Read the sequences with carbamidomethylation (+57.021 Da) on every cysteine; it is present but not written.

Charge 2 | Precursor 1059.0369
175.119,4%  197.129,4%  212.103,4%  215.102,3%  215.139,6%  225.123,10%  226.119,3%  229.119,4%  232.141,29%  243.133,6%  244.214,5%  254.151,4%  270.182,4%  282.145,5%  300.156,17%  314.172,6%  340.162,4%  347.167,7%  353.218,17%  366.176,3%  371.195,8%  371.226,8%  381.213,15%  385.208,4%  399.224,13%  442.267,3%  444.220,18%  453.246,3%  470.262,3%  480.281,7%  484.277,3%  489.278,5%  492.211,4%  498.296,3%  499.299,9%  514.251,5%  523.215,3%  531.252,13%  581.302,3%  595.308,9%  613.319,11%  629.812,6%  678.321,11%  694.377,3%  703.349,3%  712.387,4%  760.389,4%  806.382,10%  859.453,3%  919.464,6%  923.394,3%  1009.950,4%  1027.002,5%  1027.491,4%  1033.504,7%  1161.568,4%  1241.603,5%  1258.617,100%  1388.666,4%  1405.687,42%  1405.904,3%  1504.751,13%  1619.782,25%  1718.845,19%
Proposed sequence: ELGVVDVFPQNIQFSPN[Deamidated]GR, probability 99%
Mods: deamidation on N17; Molecular formula: C95H145N25O30; Monoisotopic mass: 2116.0589 Da; Precursor error: +0.2 ppm; Intensity explained: 82%; Bond coverage: 17 of 18; Taxon: Entamoeba histolytica; Measured neutral mass: 2116.059 Da; Stretches of unproven order: E1-L2
Fragment matches:
175.119,4%[y1]  197.129,4%[unassigned]  212.103,4%[unassigned]  215.102,3%[internal VD]  215.139,6%[a2]  225.123,10%[b2-H2O]  226.119,3%[internal PQ]  229.119,4%[unassigned]  232.141,29%[y2]  243.133,6%[b2]  244.214,5%[unassigned]  254.151,4%[unassigned]  270.182,4%[internal LGV]  282.145,5%[b3-H2O]  300.156,17%[b3]  314.172,6%[internal VVD]  340.162,4%[internal PQN]  347.167,7%[y3]  353.218,17%[unassigned]  366.176,3%[unassigned]  371.195,8%[internal GVVD]  371.226,8%[a4]  381.213,15%[b4-H2O]  385.208,4%[unassigned]  399.224,13%[b4]  442.267,3%[unassigned]  444.220,18%[y4]  453.246,3%[internal PQNI]  470.262,3%[unassigned]  480.281,7%[b5-H2O]  484.277,3%[unassigned]  489.278,5%[unassigned]  492.211,4%[unassigned]  498.296,3%[b5]  499.299,9%[unassigned]  514.251,5%[unassigned]  523.215,3%[unassigned]  531.252,13%[y5]  581.302,3%[internal PQNIQ]  595.308,9%[b6-H2O]  613.319,11%[b6]  629.812,6%[y11++]  678.321,11%[y6]  694.377,3%[b7-H2O]  703.349,3%[y12++]  712.387,4%[b7]  760.389,4%[unassigned]  806.382,10%[y7]  859.453,3%[b8]  919.464,6%[y8]  923.394,3%[unassigned]  1009.950,4%[unassigned]  1027.002,5%[unassigned]  1027.491,4%[unassigned]  1033.504,7%[y9]  1161.568,4%[y10]  1241.603,5%[unassigned]  1258.617,100%[y11]  1388.666,4%[y12-NH3]  1405.687,42%[y12]  1405.904,3%[unassigned]  1504.751,13%[y13]  1619.782,25%[y14]  1718.845,19%[y15]

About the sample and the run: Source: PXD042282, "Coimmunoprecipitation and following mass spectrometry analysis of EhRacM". The material is from Entamoeba histolytica HM-1:IMSS. Experimental condition: strain: HM-1:IMSS; material: trophozoites; genotype: HA-EhRacM overexpression; treatment: DSP crosslinking; medium: BIS medium; extract: anti-HA co-immunoprecipitation eluate. Proteins were digested with trypsin. Instrument: Orbitrap Fusion Lumos.